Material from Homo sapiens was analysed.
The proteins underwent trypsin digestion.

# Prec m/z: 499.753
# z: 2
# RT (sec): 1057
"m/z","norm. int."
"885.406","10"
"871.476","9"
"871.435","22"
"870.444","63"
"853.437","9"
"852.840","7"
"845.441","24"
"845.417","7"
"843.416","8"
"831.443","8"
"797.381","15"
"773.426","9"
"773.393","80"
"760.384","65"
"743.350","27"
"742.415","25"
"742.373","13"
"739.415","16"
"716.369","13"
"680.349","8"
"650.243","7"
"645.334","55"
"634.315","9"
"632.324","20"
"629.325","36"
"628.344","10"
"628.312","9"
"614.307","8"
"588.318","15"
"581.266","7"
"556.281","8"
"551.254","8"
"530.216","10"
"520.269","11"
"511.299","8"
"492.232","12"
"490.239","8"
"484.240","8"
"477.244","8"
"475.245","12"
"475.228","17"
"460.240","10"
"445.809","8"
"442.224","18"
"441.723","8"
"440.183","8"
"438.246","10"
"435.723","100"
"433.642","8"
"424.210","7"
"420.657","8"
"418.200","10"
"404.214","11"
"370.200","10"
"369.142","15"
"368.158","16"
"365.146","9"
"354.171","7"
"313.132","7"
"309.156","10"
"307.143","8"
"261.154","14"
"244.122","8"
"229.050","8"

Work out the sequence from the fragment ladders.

Precursor record: m/z 499.753 | charge 2+ | neutral mass 997.491 Da.

y ladder as read from the C-terminus, with water plus a proton (19.018) as the base:
y? 418.200: +399.182 = residues not identified by this step
y? 475.228: +57.028 = G
y? 588.318: +113.090 = L/I
y? 645.334: +57.016 = G
y? 716.369: +71.035 = A
y? 773.393: +57.024 = G
y? 870.444: +97.051 = P
From the final y ion to the whole peptide (MH+): 128.05 = A with the terminal +57.02

Together the steps give [+57.0215]-APGAGLG(399.182 Da), with each open stretch written as its mass. L stands for leucine or isoleucine, which have the same mass.

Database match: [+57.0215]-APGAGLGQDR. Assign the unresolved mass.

QDR weighs 399.187, for the gap of 399.182.
Its calculated mass is 997.494 Da, and the precursor gives 997.491.

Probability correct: 0.85
What each peak is: 418.200 y3, 435.723 y9++, 475.228 y4, 588.318 y5, 628.312 y6-NH3, 645.334 y6, 716.369 y7, 773.393 y8, 870.444 y9